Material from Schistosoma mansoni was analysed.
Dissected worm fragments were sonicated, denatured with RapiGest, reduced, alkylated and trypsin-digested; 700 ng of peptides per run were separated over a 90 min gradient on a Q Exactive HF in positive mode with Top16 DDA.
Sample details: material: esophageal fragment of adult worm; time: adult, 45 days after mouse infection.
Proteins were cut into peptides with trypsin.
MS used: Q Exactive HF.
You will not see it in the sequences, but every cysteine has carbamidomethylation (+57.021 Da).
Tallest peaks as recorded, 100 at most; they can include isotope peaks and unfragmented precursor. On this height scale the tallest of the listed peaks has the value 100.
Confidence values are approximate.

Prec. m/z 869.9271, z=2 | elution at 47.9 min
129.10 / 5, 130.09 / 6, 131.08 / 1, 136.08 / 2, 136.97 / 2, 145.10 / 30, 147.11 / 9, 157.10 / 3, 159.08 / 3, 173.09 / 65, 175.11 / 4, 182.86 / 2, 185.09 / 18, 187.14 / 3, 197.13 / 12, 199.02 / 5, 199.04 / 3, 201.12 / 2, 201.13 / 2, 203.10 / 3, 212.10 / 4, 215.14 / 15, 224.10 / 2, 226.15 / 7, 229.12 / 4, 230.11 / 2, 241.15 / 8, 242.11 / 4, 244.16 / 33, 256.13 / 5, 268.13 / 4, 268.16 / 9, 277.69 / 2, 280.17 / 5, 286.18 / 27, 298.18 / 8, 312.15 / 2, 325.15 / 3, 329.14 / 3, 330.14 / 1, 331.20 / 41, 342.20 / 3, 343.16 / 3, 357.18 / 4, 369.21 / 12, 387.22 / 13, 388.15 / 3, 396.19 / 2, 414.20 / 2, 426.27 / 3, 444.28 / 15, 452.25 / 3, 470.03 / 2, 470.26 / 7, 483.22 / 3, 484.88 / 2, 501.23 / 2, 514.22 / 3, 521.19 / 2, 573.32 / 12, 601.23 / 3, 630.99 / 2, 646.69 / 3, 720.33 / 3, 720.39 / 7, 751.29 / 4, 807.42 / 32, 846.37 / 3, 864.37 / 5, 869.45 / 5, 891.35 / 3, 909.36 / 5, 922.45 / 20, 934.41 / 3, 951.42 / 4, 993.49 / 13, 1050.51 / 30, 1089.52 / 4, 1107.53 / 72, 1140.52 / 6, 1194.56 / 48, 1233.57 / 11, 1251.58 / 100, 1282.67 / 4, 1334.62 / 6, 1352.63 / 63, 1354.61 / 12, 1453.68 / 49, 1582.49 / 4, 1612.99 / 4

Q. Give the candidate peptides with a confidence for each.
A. TALTTGSGGADSFEISPK
How sure: 0.99

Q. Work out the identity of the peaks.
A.
| m/z | ion |
|---|---|
| 147.11 | y(1) |
| 244.16 | y(2) |
| 331.20 | y(3) |
| 444.28 | y(4) |
| 573.32 | y(5) |
| 720.39 | y(6) |
| 807.42 | y(7) |
| 922.45 | y(8) |
| 993.49 | y(9) |
| 1050.51 | y(10) |
| 1107.53 | y(11) |
| 1194.56 | y(12) |
| 1251.58 | y(13) |
| 1352.63 | y(14) |
| 1453.68 | y(15) |
| 173.09 | b(2) |
| 286.18 | b(3) |
| 387.22 | b(4) |
| 129.10 | y(1)-H2O |
| 130.09 | y(1)-NH3 |
| 226.15 | y(2)-H2O |
| 426.27 | y(4)-H2O |
| 1089.52 | y(11)-H2O |
| 1233.57 | y(13)-H2O |
| 1334.62 | y(14)-H2O |
| 268.16 | b(3)-H2O |
| 369.21 | b(4)-H2O |
| 470.26 | b(5)-H2O |
| 145.10 | a(2) |
| 157.10 | int(SP-CO) |
| 175.11 | int(TT-CO) |
| 185.09 | int(SP) |
| 187.14 | int(LT-CO) |
| 197.13 | int(LT-H2O) |
| 201.12 | int(IS) |
| 203.10 | int(TT) |
| 215.14 | int(LT) |
| 280.17 | int(ISP-H2O) |
| 298.18 | int(ISP) |
Further peaks fit a co-eluting peptide: SAAGVDVEETENLYSR, 2+, precursor 870.41. Ions: b(2) 159.08, b(3) 230.11, b(6) 501.23, y(9) 1140.52, y(11) 1354.61